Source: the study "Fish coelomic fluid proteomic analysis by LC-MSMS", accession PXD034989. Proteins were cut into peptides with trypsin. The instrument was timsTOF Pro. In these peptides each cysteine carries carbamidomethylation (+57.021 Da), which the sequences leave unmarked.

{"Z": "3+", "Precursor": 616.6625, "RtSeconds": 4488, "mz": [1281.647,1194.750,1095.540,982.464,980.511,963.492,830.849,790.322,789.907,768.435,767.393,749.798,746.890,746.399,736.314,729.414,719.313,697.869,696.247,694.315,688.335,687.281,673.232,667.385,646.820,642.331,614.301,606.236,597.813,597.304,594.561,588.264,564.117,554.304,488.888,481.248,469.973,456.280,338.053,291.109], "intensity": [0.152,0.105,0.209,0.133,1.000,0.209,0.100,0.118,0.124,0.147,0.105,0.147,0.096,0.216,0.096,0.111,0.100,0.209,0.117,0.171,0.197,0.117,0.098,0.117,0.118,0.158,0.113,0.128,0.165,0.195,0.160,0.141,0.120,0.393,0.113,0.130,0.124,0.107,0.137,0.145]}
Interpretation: LGVSPLSVDPDTLEHLR (confidence 99%)
Calculated monoisotopic mass: 1846.9789 Da
Intensity explained: 44%
Backbone bonds with an ion: 10 of 16
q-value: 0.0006
Neutral mass: 1846.966 Da
Assigned peaks: 554.304 -> y4+, 667.385 -> y5+, 768.435 -> y6+, 980.511 -> y8+, 1095.540 -> y9+, 597.813 -> y10++, 1281.647 -> y11+, 697.869 -> y12++, 746.399 -> y13++, 789.907 -> y14++, 963.492 -> y8-NH3+